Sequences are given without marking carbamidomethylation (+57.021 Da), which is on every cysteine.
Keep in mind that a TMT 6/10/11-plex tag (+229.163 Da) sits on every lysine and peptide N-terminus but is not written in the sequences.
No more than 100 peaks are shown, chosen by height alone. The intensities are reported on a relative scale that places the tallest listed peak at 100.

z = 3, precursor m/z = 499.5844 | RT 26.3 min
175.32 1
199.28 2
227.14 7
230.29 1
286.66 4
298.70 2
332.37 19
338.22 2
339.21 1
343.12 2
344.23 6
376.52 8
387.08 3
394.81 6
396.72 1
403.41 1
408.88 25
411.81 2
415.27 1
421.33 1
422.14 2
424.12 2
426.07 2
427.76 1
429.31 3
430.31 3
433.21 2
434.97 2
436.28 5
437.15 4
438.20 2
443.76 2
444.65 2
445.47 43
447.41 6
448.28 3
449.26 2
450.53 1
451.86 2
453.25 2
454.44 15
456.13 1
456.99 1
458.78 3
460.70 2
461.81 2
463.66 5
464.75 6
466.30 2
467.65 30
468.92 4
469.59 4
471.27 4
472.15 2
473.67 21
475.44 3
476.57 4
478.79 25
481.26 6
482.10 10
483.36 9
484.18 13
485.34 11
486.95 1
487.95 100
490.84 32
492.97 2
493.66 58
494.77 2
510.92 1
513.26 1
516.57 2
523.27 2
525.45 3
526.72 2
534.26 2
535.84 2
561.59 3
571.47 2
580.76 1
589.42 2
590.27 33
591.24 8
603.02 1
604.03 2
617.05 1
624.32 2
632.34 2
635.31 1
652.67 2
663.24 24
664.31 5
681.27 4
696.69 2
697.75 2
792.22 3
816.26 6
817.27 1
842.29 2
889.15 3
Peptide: ISCPEGTNAYR (99%)
Mods: only the fixed ones
Precursor error: +1.4 ppm
Bond coverage: 4 of 10
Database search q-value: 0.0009
Precursor neutral mass: 1495.731 Da
Order not shown by the fragments: I1-S2, P4-E5, G6-T7, N8-R11
Annotated peaks:
ion	m/z
y4	523.27
y6	681.27
y8++	454.44
b2	430.31
b3	590.27
b5	816.26
b7++	487.95
y6-H2O	663.24
b7-H2O++	478.79
y6-H2O++ or y6-NH3++	332.37
b5++ or y3	408.88
precursor-H2O+++	493.66
b3 M+1	591.24
y6-H2O M+1	664.31
b5 M+1	817.27

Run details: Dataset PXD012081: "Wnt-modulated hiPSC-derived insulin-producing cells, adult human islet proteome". Sample species: Homo sapiens. Sample conditions: run type: fraction series; material: hiPSC-derived pancreatic endocrine cells and adult pancreatic islets (mixed in TMT pool); extract: basic pH reversed-phase peptide fraction. Proteins were subjected to digestion with trypsin. Mass spectrometer Orbitrap Fusion, fragmentation CID. Expect fragment mass errors of up to 0.5 m/z.